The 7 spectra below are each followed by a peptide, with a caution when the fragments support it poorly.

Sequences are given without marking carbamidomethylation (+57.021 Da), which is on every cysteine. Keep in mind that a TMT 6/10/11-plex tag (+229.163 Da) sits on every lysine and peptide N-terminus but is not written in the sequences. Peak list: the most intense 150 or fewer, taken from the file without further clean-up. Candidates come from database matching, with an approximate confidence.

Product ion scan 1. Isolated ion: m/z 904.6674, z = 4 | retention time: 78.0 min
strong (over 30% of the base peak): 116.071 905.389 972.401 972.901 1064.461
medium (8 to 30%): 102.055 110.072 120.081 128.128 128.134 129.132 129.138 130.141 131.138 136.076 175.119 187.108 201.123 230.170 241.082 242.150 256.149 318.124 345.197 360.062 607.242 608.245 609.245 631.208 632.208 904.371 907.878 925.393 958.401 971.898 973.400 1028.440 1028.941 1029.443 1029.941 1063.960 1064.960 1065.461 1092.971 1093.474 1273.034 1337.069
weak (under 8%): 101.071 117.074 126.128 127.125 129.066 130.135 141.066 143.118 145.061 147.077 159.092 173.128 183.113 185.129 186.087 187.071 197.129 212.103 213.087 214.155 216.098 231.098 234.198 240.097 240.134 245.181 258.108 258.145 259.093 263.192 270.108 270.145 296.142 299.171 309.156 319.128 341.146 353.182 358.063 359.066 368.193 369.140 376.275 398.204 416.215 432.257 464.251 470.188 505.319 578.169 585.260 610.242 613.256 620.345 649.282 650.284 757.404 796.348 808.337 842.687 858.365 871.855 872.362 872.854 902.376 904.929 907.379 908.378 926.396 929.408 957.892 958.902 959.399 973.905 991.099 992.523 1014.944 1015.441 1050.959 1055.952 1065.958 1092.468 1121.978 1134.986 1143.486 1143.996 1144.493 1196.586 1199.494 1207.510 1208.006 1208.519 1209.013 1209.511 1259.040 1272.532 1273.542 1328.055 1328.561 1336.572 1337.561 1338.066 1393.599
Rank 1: DSGCFEGSESGRDEAELAGTEEQLQGLSLSGAP as its M+3 isotope
Certainty: highly likely
Fragment annotation: y1 = 116.071; b16 2+ isotope = 972.401; b16 2+ 2nd isotope = 972.901; b18 2+ isotope = 1064.461; b16 2+ = 971.898; b17 2+ 2nd isotope = 1029.443; b17 2+ isotope = 1028.941; b18 2+ 2nd isotope = 1064.960; b16 2+ 3rd isotope = 973.400; b17 2+ = 1028.440; b17 2+ 3rd isotope = 1029.941; F immonium = 120.081; b15 2+ isotope = 907.878; b18 2+ 3rd isotope = 1065.461; tag reporter = 129.138; b19 2+ 2nd isotope = 1093.474; tag ion = 230.170; tag reporter = 131.138; b19 2+ isotope = 1092.971; tag reporter = 128.134; E immonium = 102.055; b1 = 345.197; tag reporter = 130.141; tag reporter = 128.128; b6 = 925.393; y2 = 187.108; b18 2+ = 1063.960; LAG internal = 242.150; tag reporter = 129.132; b15 2+ 2nd isotope = 908.378; tag reporter = 126.128; Q immonium = 101.071; y1 isotope = 117.074; LQG internal = 299.171; GLS-H2O internal = 240.134; b14 2+ isotope = 872.362; GLS internal = 258.145; b15 2+ = 907.379; b4 = 649.282; tag reporter = 130.135; tag reporter = 127.125; b21 2+ isotope = 1208.006; b14 2+ = 871.855; SGA internal = 216.098; b21 2+ = 1207.510; b19 2+ = 1092.468; b5 = 796.348; b4 isotope = 650.284; b6 isotope = 926.396

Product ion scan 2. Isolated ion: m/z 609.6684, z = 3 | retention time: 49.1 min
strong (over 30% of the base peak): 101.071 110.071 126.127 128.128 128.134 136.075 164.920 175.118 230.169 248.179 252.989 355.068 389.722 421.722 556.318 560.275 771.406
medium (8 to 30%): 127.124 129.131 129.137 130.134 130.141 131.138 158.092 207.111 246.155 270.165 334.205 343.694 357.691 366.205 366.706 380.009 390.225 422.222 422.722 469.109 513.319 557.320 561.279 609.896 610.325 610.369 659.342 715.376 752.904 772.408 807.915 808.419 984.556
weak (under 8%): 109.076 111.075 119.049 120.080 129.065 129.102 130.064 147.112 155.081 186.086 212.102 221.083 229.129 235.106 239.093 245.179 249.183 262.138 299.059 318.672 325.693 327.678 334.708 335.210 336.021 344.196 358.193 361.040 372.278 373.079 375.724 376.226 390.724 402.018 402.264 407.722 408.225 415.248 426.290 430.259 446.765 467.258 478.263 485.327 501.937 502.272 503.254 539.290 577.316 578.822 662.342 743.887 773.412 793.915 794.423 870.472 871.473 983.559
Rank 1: M[Oxidation]LSHQLVSQPGLNR as its M+2 isotope
Certainty: almost certain
Fragment annotation: H immonium = 110.071; b5 2+ = 421.722; tag reporter = 126.127; y5 = 556.318; y1 = 175.118; tag reporter = 128.128; y7 = 771.406; tag ion = 230.169; tag reporter = 128.134; Q immonium = 101.071; tag reporter = 131.138; b3-CH4SO = 513.319; tag reporter = 129.137; tag reporter = 127.124; b5 2+ isotope = 422.222; y7 isotope = 772.408; b5 2+ 2nd isotope = 422.722; b4 2+ = 357.691; y5 isotope = 557.320; tag reporter = 130.141; y9 isotope = 984.556; tag reporter = 129.131; y1-NH3 = 158.092; tag reporter = 130.134; y8 = 870.472; y8 isotope = 871.473; y5-NH3 = 539.290; y9 = 983.559; b2-CH4SO = 426.290; y7 2nd isotope = 773.412; b3 = 577.316; b6 2+ = 478.263; H immonium isotope = 111.075; b4 2+ isotope = 358.193

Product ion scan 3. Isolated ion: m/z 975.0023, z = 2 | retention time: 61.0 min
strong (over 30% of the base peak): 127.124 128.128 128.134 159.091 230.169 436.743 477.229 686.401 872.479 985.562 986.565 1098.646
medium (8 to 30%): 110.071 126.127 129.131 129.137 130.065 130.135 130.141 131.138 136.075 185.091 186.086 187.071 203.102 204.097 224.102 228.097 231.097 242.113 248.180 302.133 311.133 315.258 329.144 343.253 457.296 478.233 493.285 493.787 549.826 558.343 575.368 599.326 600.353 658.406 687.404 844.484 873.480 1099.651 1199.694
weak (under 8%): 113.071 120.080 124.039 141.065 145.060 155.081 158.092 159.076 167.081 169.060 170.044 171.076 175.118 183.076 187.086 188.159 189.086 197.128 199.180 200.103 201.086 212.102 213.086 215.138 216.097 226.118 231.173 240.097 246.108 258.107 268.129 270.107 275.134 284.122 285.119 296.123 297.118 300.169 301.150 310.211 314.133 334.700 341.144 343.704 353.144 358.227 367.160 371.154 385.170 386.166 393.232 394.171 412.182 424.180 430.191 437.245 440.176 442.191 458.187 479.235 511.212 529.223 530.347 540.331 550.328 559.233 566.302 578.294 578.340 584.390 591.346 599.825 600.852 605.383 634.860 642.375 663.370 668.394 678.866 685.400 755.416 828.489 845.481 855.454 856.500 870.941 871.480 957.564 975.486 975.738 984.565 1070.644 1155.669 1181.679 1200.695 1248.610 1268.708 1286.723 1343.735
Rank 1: INTQWLLTSGTTEANA
Certainty: almost certain
Fragment annotation: b4 = 686.401; b5 = 872.479; b6 = 985.562; W immonium = 159.091; b7 = 1098.646; tag ion = 230.169; tag reporter = 128.128; tag reporter = 127.124; b6 isotope = 986.565; tag reporter = 128.134; tag reporter = 126.127; b4 isotope = 687.404; TT-H2O internal = 185.091; a5 = 844.484; b5 isotope = 873.480; tag reporter = 130.141; tag reporter = 131.138; tag reporter = 129.131; b7 isotope = 1099.651; TE internal = 231.097; b3 = 558.343; tag reporter = 130.135; tag reporter = 129.137; y2-NH3 = 187.071; y2-H2O = 186.086; b1 = 343.253; b2 = 457.296; y2 = 204.097; a4 = 658.406; b8 = 1199.694; TSG-H2O internal = 228.097; a1 = 315.258; TT internal = 203.102; TEA internal = 302.133; TS-H2O internal = 171.076; LT internal = 215.138; y3-NH3 = 258.107; TE-H2O internal = 213.086; b4-H2O = 668.394; EA-H2O internal = 183.076; b8 isotope = 1200.695; a6 = 957.564; LT-H2O internal = 197.128; SG internal = 145.060; TEA-H2O internal = 284.122; a3 = 530.347; GT-H2O internal = 141.065; a5 isotope = 845.481; a7 = 1070.644; TS internal = 189.086; GT internal = 159.076; WL internal = 300.169; TSG internal = 246.108; y3 = 275.134; b9-H2O = 1268.708; tag ion isotope = 231.173; b9 = 1286.723; b8-H2O = 1181.679; b5-NH3 = 855.454; y4-H2O = 386.166; b3-H2O = 540.331; b10 = 1343.735; EA internal = 201.086; NT internal = 216.097

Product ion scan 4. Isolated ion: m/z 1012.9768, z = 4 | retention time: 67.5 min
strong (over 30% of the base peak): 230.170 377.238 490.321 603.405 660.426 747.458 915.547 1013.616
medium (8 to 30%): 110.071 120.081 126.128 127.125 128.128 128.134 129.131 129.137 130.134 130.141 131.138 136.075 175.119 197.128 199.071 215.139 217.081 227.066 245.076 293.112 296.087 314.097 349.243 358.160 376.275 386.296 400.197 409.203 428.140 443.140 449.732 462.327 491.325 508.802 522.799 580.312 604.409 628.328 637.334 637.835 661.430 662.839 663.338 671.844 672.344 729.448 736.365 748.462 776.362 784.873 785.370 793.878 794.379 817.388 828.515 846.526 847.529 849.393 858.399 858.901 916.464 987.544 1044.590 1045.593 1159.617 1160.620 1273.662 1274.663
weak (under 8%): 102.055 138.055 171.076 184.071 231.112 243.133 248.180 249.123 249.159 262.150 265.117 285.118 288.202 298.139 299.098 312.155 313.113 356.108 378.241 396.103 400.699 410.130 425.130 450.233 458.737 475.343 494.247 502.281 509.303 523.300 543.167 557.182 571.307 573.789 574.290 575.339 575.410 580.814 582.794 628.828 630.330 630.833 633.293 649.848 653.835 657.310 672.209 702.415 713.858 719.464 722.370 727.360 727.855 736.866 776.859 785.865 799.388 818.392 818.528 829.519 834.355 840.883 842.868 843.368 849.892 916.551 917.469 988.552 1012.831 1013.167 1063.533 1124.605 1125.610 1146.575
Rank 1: SGQNNSVFTLYELTSGEDTEDEEFHGLDEATLLR as its M+3 isotope
Certainty: about even
Fragment annotation: tag ion = 230.170; F immonium = 120.081; Y immonium = 136.075; tag reporter = 128.134; tag reporter = 131.138; tag reporter = 129.137; tag reporter = 128.128; y1 = 175.119; tag reporter = 130.141; tag reporter = 127.125; tag reporter = 130.134; tag reporter = 129.131; tag reporter = 126.128; b7 = 916.464; y9 = 987.544; H immonium = 110.071; E immonium = 102.055; y9 isotope = 988.552; b7 isotope = 917.469; y6 = 702.415; y10 = 1124.605; b6-H2O = 799.388; y10 isotope = 1125.610; y2 = 288.202; b8 = 1063.533; b9-H2O = 1146.575; b3 = 502.281

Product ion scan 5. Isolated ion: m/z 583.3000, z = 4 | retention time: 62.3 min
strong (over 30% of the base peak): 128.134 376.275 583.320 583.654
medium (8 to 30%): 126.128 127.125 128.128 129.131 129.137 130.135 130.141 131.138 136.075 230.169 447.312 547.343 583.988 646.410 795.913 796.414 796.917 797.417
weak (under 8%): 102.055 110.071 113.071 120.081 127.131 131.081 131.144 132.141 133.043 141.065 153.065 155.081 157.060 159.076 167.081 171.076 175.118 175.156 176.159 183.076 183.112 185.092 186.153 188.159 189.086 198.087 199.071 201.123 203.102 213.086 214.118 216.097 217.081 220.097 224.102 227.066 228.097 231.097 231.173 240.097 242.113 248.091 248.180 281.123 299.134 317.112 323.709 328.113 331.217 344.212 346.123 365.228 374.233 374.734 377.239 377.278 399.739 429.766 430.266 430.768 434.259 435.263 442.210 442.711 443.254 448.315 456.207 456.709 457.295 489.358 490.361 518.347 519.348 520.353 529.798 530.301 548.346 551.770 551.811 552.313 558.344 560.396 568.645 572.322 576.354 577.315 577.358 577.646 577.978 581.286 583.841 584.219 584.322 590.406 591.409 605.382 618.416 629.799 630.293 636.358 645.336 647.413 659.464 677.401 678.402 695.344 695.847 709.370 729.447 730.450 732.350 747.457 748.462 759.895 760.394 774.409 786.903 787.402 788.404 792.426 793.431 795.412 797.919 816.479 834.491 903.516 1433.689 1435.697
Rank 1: FGIVTSSAGTGTTEDTEAK
Certainty: highly likely
Fragment annotation: tag reporter = 128.134; y1 = 376.275; y2 = 447.312; tag ion = 230.169; tag reporter = 129.137; tag reporter = 126.128; tag reporter = 130.141; b3 = 547.343; tag reporter = 131.138; tag reporter = 128.128; tag reporter = 129.131; b4 = 646.410; tag reporter = 130.135; tag reporter = 127.125; y3 = 576.354; b2 = 434.259; F immonium = 120.081; y1 isotope = 377.278; b3 isotope = 548.346; E immonium = 102.055; y2 isotope = 448.315; a3 = 519.348; tag reporter = 127.131; b4 isotope = 647.413; b5 = 747.457; y4 = 677.401; y5 = 792.426; tag ion isotope = 231.173; b5-H2O = 729.447; b7-H2O = 903.516; b6-H2O = 816.479; SAG-H2O internal = 198.087; y3-H2O = 558.344; b1 = 377.239; TED-H2O internal = 328.113; b2 isotope = 435.263; b6 = 834.491; y5 isotope = 793.431; TED internal = 346.123; y4 isotope = 678.402; a4 = 618.416; y3 isotope = 577.358; tag reporter isotope = 132.141; b5 isotope = 748.462; a3 isotope = 520.353; tag reporter = 131.144; SAG internal = 216.097; b5-H2O isotope = 730.450

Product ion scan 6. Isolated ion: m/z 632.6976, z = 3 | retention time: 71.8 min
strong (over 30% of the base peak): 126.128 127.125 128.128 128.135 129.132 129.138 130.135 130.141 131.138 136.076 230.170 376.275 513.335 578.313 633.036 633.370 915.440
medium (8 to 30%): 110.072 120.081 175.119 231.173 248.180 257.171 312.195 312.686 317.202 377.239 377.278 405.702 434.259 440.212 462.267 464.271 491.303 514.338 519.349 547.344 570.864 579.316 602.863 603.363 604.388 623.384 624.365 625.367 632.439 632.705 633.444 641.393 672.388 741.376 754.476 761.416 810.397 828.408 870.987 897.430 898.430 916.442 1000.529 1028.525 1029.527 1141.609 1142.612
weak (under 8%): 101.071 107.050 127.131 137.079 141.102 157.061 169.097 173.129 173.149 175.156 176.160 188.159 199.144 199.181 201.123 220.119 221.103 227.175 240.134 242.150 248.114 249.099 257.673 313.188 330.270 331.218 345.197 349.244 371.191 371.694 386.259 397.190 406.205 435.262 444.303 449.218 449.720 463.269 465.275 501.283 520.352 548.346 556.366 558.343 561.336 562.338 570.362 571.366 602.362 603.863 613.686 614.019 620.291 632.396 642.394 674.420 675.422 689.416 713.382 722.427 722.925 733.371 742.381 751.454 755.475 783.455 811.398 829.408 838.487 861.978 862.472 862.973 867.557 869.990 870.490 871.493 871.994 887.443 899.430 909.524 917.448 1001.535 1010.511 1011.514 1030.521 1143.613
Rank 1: SFNYSSLLIQHK as its M+1 isotope
Certainty: almost certain
Fragment annotation: tag ion = 230.170; tag reporter = 128.135; y1 = 376.275; tag reporter = 130.141; tag reporter = 128.128; y2 = 513.335; tag reporter = 131.138; tag reporter = 129.132; tag reporter = 126.128; tag reporter = 129.138; b3 = 578.313; tag reporter = 127.125; Y immonium = 136.076; b6 = 915.440; tag reporter = 130.135; y2 2+ = 257.171; b6-H2O = 897.430; H immonium = 110.072; b7 = 1028.525; F immonium = 120.081; y3-NH3 = 624.365; b6 isotope = 916.442; y3-NH3 2+ = 312.686; y3 = 641.393; b6-H2O isotope = 898.430; b7 isotope = 1029.527; y4 = 754.476; y2 isotope = 514.338; b4 = 741.376; y1 isotope = 377.278; b5 = 828.408; b3 isotope = 579.316; b8 = 1141.609; b2 = 464.271; y3-H2O = 623.384; b1 = 317.202; a7 = 1000.529; tag ion isotope = 231.173; y3-NH3 isotope = 625.367; b8 isotope = 1142.612; b5-H2O = 810.397; y3 isotope = 642.394; b7-H2O = 1010.511; y4 isotope = 755.475; b6 2nd isotope = 917.448; a4 = 713.382; a6 = 887.443; b4 isotope = 742.381; LL-CO internal = 199.181; b7-H2O isotope = 1011.514; b5 isotope = 829.408; y2 2+ isotope = 257.673; Q immonium = 101.071; y3-NH3 2+ isotope = 313.188; y5 = 867.557; a7 isotope = 1001.535; tag reporter = 127.131; Y immonium isotope = 137.079; b6-H2O 2nd isotope = 899.430; b8 2nd isotope = 1143.613; SL-CO internal = 173.129; LL internal = 227.175; b2 isotope = 465.275; SL internal = 201.123; b5-H2O isotope = 811.398; IQ internal = 242.150; b7 2nd isotope = 1030.521

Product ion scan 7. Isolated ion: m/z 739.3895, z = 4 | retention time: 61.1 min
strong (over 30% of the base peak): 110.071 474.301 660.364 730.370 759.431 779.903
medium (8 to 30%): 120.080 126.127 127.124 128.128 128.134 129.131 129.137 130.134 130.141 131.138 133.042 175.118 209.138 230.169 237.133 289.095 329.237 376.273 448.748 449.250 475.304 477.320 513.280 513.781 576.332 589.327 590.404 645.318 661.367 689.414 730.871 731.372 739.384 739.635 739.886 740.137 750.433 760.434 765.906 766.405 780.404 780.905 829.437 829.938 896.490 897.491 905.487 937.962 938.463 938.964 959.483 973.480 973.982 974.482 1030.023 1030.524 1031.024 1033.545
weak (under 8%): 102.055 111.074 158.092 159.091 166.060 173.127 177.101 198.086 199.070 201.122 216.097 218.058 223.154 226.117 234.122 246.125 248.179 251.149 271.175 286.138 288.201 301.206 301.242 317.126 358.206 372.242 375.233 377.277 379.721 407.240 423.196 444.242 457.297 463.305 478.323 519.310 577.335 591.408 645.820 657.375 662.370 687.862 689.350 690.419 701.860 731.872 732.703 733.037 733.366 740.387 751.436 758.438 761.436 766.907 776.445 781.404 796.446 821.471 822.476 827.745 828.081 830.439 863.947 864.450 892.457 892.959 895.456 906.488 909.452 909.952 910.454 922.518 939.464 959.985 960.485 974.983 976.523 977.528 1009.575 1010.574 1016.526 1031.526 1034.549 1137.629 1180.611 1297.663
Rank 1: VQAERPDTM[Dioxidation]LGVVCGALHVADVSLR
Certainty: highly likely
Fragment annotation: H immonium = 110.071; y6 = 660.364; y4 = 474.301; y7 = 759.431; b11 2+ = 730.370; b12 2+ = 779.903; b12 2+ isotope = 780.404; b16 2+ isotope = 973.982; b16 2+ = 973.480; b11 2+ isotope = 730.871; tag ion = 230.169; y1 = 175.118; y8 = 896.490; b15 2+ isotope = 938.463; b15 2+ = 937.962; tag reporter = 128.134; y8 2+ = 448.748; parent 4+ 2nd isotope = 739.886; b13 2+ = 829.437; parent 4+ isotope = 739.635; HV-CO internal = 209.138; b7 2+ = 513.280; y7 isotope = 760.434; b16 2+ 2nd isotope = 974.482; tag reporter = 128.128; tag reporter = 129.137; tag reporter = 126.127; tag reporter = 129.131; y6 isotope = 661.367; tag reporter = 127.124; tag reporter = 130.134; b13 2+ isotope = 829.938; parent 4+ = 739.384; b11 2+ 2nd isotope = 731.372; tag reporter = 131.138; b12 2+ 2nd isotope = 780.905; HV internal = 237.133; b17 2+ isotope = 1030.524; b17 2+ = 1030.023; parent 4+ 3rd isotope = 740.137; b15 2+ 2nd isotope = 938.964; C(cam) immonium = 133.042; tag reporter = 130.141; y8 isotope = 897.491; y4 isotope = 475.304; CGA internal = 289.095; b7 2+ isotope = 513.781; y5 = 589.327; b17 2+ 2nd isotope = 1031.024; y8 2+ isotope = 449.250; b1 = 329.237; b9 2+ = 645.318; b13 2+ 2nd isotope = 830.439; LH internal = 251.149; b14 2+ isotope = 909.952; CG internal = 218.058; b14 2+ = 909.452; b16 2+ 3rd isotope = 974.983; y1-NH3 = 158.092; b9 2+ isotope = 645.820; b15 2+ 3rd isotope = 939.464; b18 3+ isotope = 733.037; H immonium isotope = 111.074; a1 = 301.242; y9 = 1009.575; y3-NH3 = 358.206; b21 3+ isotope = 828.081; VAD internal = 286.138; y2-NH3 = 271.175; y3 = 375.233; E immonium = 102.055; b5 2+ = 407.240; y11 = 1137.629; SL-CO internal = 173.127; b17 2+ 3rd isotope = 1031.526; b2 = 457.297; LH-CO internal = 223.154; b18 3+ = 732.703; y7 2nd isotope = 761.436; VCG internal = 317.126; b10 2+ = 701.860; y12 = 1297.663; b11 2+ 3rd isotope = 731.872; b5-NH3 = 796.446; b12 2+ 3rd isotope = 781.404; b4 = 657.375; SL internal = 201.122; b21 3+ = 827.745; HVAD internal = 423.196; b14 2+ 2nd isotope = 910.454; b18 3+ 2nd isotope = 733.366; y6 2nd isotope = 662.370; y9 isotope = 1010.574; y2 = 288.201

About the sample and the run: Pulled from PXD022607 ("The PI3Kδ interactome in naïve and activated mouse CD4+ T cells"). The material is from Mus musculus. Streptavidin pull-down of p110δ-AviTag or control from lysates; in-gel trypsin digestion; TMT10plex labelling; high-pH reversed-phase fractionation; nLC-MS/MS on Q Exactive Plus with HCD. Sample details: material: CD4+ T cell blasts; extract: streptavidin affinity purification; mixed: p110δ-AviTag vs control pull-down, unstimulated vs TCR-stimulated. Protease for the digest: trypsin. The peptide ions were fragmented by HCD; the mass spectrometer was Q Exactive Plus.